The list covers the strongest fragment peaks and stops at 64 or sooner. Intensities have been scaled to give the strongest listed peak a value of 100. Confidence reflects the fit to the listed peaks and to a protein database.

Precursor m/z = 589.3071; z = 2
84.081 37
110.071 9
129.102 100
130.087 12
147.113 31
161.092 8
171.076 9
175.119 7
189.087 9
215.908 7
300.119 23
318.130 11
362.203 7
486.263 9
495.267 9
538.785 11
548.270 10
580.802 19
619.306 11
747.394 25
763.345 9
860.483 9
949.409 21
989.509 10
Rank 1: TSELKQESQK [very high]
Modified residues: none | Formula: C48H84N14O20 | Precursor error: +0.9 ppm | Matched intensity: 78% | Precursor neutral mass: 1176.600 Da | Order taken from the database: Q6-E7, S8-Q9
Fragment matches: 129.102 (y1-H2O), 84.081 (imm K-NH3), 147.113 (y1), 747.394 (y6), 300.119 (b3-H2O), 130.087 (y1-NH3), 318.130 (b3), 619.306 (y5), 538.785 (y9^2), 860.483 (y7), 171.076 (b2-H2O), 189.087 (b2), 486.263 (y8-H2O^2), 495.267 (y8^2), 161.092 (a2), 362.203 (y3)

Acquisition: Species sampled: Nasonia vitripennis. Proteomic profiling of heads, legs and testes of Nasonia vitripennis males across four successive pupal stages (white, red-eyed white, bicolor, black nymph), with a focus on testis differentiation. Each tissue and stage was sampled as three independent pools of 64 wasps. Enzyme: trypsin. Acquired on Q Exactive HF.